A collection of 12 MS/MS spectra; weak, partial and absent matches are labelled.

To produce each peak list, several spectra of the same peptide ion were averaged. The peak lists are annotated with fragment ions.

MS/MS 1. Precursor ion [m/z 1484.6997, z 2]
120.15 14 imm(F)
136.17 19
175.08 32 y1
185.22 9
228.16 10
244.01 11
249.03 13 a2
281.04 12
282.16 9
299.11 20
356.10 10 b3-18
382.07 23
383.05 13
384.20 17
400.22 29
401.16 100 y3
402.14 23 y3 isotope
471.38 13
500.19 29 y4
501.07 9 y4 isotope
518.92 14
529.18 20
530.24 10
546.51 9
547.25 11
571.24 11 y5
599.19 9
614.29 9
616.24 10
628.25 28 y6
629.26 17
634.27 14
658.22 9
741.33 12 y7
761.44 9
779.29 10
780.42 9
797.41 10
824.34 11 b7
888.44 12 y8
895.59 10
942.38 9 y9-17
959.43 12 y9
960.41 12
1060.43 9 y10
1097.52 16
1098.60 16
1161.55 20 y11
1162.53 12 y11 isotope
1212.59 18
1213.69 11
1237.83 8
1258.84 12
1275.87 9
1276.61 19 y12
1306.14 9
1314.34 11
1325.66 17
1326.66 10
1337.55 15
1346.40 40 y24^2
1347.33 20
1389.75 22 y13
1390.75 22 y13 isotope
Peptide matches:
1) YIPSN(deam)TFSYYDQVLDTTAM(ox)LGAVPER (leaning)
2) YIPSNTFSYYDQ(deam)VLDTTAM(ox)LGAVPER (doubtful)

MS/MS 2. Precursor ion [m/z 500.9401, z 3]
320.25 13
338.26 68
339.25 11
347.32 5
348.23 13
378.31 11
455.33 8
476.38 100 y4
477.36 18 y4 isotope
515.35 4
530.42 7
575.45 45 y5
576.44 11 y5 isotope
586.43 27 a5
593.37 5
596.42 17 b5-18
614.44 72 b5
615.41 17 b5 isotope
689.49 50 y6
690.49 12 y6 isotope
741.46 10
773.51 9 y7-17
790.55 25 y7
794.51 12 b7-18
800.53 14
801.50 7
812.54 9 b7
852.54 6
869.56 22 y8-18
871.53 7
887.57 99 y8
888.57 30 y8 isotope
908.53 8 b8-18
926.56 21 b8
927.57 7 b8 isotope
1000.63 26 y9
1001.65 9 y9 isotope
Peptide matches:
1) YTVHLPTNVSEIK (confident)
Cleavages seen: 6 of 12

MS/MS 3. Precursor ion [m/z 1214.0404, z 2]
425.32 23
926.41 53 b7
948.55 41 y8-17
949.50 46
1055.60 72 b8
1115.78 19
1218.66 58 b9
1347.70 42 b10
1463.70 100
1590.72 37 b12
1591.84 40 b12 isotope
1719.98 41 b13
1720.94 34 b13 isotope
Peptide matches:
1) WRPDLEEEYEDQEGNIYNK (fairly confident)
Cleavages seen: 6 of 18

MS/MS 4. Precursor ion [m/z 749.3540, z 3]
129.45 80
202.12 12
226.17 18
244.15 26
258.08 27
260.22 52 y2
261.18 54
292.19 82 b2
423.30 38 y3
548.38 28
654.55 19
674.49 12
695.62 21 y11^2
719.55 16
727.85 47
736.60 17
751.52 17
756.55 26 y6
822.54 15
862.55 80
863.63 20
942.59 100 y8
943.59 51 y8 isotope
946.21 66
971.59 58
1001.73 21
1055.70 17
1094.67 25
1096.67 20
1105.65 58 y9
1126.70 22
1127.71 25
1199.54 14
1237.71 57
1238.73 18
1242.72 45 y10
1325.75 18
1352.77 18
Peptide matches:
1) YQSTLYTM(ox)HYGEYVAYLK (fairly confident)
Cleavages seen: 8 of 17

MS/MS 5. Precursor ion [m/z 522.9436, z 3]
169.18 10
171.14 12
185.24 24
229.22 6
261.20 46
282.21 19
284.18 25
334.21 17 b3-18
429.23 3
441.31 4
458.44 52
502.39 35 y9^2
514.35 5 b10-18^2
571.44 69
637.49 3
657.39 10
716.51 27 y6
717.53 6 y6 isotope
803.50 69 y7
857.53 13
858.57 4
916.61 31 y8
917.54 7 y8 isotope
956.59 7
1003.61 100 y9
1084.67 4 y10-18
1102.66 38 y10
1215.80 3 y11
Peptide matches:
1) YSTLVSLSGHLFDK (confident)
Cleavages seen: 6 of 13

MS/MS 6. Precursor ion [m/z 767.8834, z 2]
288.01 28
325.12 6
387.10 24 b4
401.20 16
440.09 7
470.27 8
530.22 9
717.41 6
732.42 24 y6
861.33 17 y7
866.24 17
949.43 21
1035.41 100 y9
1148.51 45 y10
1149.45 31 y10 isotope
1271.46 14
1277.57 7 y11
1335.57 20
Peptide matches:
1) VTGELSSEEVETVR (fairly confident)
Cleavages seen: 5 of 13

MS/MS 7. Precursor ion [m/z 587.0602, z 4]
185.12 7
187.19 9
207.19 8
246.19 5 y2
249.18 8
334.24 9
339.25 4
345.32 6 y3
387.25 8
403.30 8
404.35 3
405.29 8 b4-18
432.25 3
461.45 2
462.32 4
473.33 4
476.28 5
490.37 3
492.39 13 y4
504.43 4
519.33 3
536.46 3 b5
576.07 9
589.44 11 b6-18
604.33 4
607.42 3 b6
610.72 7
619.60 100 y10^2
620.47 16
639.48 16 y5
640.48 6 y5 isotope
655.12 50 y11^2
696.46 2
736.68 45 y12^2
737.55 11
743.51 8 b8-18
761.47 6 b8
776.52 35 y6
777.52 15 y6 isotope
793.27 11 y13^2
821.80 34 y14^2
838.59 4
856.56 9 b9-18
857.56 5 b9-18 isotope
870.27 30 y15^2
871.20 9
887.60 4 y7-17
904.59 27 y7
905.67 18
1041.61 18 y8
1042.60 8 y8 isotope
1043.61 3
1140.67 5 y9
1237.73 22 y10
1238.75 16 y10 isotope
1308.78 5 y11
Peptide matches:
1) YGTTIAPGLYAPVHQHFFVAR (confident)
Cleavages seen: 15 of 20

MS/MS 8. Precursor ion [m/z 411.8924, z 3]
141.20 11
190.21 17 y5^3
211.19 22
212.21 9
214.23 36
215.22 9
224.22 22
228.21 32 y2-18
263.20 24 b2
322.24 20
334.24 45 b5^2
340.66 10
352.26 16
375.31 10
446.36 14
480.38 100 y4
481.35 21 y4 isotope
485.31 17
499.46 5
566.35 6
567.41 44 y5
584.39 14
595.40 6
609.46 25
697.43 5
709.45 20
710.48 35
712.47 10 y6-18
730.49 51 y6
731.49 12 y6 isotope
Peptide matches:
1) YVQLYSPHVK (fairly confident)
Cleavages seen: 4 of 9

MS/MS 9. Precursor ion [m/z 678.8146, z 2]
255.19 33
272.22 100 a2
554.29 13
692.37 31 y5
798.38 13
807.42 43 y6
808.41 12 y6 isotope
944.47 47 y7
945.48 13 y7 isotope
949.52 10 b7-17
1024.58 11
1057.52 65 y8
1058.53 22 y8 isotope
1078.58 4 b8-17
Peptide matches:
1) WILHDWDEDK (fairly confident)
Cleavages seen: 4 of 9

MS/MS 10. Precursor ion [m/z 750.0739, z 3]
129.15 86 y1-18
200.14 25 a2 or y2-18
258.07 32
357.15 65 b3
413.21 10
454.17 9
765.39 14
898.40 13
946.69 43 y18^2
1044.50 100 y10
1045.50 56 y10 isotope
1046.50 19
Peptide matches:
1) VQELLGTSFTKPTSELEGIAK (tentative)

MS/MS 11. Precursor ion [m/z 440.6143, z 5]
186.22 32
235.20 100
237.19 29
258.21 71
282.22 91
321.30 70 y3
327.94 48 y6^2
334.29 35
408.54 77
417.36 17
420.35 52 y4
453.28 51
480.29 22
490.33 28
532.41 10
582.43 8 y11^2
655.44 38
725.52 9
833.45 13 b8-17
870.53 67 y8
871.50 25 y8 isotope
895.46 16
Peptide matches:
1) VVDDNVAHADGHVSEPHVSSK (fairly confident)
Cleavages seen: 5 of 20

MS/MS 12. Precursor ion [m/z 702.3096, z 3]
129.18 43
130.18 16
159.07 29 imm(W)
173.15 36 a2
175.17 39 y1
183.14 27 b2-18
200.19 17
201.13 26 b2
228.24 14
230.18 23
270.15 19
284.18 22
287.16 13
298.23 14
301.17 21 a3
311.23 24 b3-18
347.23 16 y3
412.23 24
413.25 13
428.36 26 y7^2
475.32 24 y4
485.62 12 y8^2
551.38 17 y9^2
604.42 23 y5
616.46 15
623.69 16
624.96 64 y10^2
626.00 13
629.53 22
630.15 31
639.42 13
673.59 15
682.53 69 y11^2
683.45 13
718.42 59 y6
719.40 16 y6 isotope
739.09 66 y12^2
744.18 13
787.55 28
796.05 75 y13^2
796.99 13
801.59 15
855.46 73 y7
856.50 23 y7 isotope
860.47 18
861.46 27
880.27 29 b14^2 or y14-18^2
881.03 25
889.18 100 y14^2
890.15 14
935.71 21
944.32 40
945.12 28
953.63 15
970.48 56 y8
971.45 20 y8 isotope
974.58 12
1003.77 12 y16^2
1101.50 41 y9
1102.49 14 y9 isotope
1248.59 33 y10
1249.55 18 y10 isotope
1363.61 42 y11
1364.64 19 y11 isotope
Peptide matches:
1) VTQWNLDFMDHNEQGDR (confident)
Cleavages seen: 15 of 16

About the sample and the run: The material is from Zea mays. Fragmentation by HCD. Fragment m/z values are accurate only to about 0.5.